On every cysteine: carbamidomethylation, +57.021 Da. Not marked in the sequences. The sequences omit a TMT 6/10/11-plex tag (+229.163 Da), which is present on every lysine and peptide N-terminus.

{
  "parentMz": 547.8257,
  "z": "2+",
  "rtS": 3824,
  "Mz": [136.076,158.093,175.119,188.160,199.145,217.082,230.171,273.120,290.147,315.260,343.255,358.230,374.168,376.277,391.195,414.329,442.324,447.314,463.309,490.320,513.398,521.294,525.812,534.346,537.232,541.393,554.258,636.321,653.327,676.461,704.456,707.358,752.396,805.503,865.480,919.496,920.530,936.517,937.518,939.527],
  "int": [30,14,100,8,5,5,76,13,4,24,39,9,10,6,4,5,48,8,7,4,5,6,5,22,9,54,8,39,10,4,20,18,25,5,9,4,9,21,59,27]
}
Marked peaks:
175.119 y1
290.147 y2
391.195 y3
554.258 y4
653.327 y5
752.396 y6
343.255 b1
442.324 b2
541.393 b3
704.456 b4
805.503 b5
920.530 b6
158.093 y1-NH3
273.120 y2-NH3
374.168 y3-NH3
537.232 y4-NH3
315.260 a1
414.329 a2
513.398 a3
676.461 a4
199.145 internal VV
217.082 internal TD
136.076 imm Y
230.171 cleaved tag
Leading candidate: IVVYTDR
Confidence in the match: high, 99%
Other possibilities: none
Modified residues: only the fixed ones | Precursor error: +3.1 ppm | Share of listed intensity explained: 68% | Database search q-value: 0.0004 | Source protein: Myelin protein P0 (Mpz, P27573) | Taxon: Mus musculus | Precursor neutral mass: 1093.637 Da | Peptide ends: one end was not made by the enzyme | Order not fixed by the main ion series: none

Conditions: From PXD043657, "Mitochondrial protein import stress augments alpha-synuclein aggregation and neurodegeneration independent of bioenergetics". This sample is of Mus musculus origin. Recorded for this sample: material: spinal cord, Triton X-100 insoluble fraction; extract: 0.5% Triton X-100 insoluble fraction. Proteins were subjected to digestion with trypsin. Data were collected on Orbitrap Fusion Lumos.